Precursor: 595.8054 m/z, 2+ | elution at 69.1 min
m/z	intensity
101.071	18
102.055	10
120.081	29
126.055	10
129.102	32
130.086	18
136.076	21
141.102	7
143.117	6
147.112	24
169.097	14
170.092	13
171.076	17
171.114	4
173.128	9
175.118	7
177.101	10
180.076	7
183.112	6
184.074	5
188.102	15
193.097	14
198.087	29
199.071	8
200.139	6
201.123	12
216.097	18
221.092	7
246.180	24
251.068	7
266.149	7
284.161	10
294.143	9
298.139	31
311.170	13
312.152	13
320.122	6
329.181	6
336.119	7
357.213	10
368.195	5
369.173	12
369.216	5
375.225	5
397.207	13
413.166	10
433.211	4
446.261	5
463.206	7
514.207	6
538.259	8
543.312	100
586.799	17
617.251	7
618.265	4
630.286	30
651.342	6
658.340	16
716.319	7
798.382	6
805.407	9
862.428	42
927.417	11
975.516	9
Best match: QSIGFDPAEKV, 99%
Modified residues: none
Elemental formula: C53H83N13O18
Calculated mass: 1189.5979 Da
Mass error: -1.4 ppm
Bond coverage: 8 of 10
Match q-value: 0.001
Source protein: Antifreeze protein (D9Q98_007846, A0A9D4THN4)
Taxon: Chlorella vulgaris
Peptide ends: one end was not made by the enzyme
Order not fixed by the main ion series: Q1-S2, K10-V11
Peaks accounted for: 101.071 a1, 102.055 imm. E, 120.081 imm. F, 141.102 PA-CO internal, 143.117 IG-CO internal, 169.097 PA internal, 171.114 IG internal, 173.128 SI-CO internal, 183.112 SI-H2O internal, 188.102 a2, 198.087 b2-H2O, 199.071 b2-NH3, 201.123 SI internal, 216.097 b2, 246.180 y2, 298.139 PAE internal, 311.170 b3-H2O, 312.152 b3-NH3, 320.122 GFD internal, 329.181 b3, 357.213 y3-H2O, 368.195 b4-H2O, 369.173 b4-NH3, 375.225 y3, 413.166 DPAE internal, 446.261 y4, 543.312 y5, 586.799 prec-H2O²⁺, 630.286 b6-H2O, 658.340 y6, 798.382 b8-H2O, 805.407 y7, 862.428 y8, 927.417 b9-H2O, 975.516 y9

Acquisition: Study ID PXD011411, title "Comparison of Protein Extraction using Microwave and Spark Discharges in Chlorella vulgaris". The specimen is from Chlorella vulgaris. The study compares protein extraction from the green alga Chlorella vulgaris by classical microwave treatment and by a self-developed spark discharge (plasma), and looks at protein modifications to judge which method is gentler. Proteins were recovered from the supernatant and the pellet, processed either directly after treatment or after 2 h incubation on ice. Pellets bead-homogenised in TRIS/NaCl/TCEP buffer with CHAPS rinse; acetone precipitation, TCEP reduction, iodoacetamide alkylation, trypsin digestion, C18 stage-tip desalting; nano-LC reversed-phase C18 245 min gradient on Q Exactive, DDA Top10 HCD, label-free. Sample details: material: whole cells; treatment: spark discharge; extract: pellet; time: directly processed. The digesting enzyme was trypsin. MS2 spectra: HCD, acquired on Q Exactive.